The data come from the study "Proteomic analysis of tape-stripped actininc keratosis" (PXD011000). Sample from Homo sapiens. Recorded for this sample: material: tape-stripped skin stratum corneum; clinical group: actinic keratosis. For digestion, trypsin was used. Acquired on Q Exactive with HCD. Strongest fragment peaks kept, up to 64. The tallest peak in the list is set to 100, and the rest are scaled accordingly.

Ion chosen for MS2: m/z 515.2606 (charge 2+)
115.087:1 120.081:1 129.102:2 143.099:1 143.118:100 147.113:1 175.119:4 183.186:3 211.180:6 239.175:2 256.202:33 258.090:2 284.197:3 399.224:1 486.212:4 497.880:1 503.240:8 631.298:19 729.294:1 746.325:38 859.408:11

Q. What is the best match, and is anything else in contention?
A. [Carbamidomethyl]-IIDGAPC[Carbamidomethyl]AR (85%)

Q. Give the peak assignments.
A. {"175.119": "y1", "503.240": "y4", "631.298": "y6", "746.325": "y7", "859.408": "y8", "284.197": "b2", "399.224": "b3", "486.212": "y4-NH3", "729.294": "y7-NH3", "143.118": "a1", "256.202": "a2", "258.090": "PC[Carbamidomethyl] internal"}

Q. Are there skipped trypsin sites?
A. None present.

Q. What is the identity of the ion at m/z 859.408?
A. For m/z 859.408, the assignment is y8: the last 8 residues (IDGAPCAR), charge 1+.